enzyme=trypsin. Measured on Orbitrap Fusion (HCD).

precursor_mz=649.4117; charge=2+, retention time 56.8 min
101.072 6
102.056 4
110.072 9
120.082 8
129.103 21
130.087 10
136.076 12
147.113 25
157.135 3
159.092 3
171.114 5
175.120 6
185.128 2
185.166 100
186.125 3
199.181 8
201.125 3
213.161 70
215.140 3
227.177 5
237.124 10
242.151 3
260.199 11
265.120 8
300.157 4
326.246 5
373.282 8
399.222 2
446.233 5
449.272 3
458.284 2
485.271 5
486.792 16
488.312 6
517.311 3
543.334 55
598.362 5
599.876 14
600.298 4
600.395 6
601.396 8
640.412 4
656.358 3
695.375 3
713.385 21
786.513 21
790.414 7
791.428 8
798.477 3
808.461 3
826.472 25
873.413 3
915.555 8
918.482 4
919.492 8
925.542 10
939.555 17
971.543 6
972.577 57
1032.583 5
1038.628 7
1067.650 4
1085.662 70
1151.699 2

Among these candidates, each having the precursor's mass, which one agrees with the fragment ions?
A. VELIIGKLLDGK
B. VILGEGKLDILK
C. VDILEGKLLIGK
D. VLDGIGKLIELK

Pick B, VILGEGKLDILK. A count of matched b and y ions gives 3 for A, 18 for B, 3 for C and 8 for D.

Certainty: 0.99
Annotated peaks: 185.166 = a_2; 1085.662 = y_10; 213.161 = b_2; 972.577 = y_9; 543.334 = y_10²⁺; 147.113 = y_1; 129.103 = y_1-H2O; 786.513 = y_7; 486.792 = y_9²⁺; 599.876 = y_11²⁺; 260.199 = y_2; 130.087 = y_1-NH3; 925.542 = b_9; 915.555 = y_8; 199.181 = int(IL-CO); 601.396 = y_5; 373.282 = y_3; 1038.628 = b_10; 488.312 = y_4; 227.177 = int(IL); 171.114 = int(LG); 326.246 = b_3; 640.412 = prec-H2O²⁺; 300.157 = int(LGE); 1067.650 = y_10-H2O; 102.056 = E immonium; 449.272 = y_8-H2O²⁺; 186.125 = int(GK); 458.284 = y_8²⁺; 1151.699 = b_11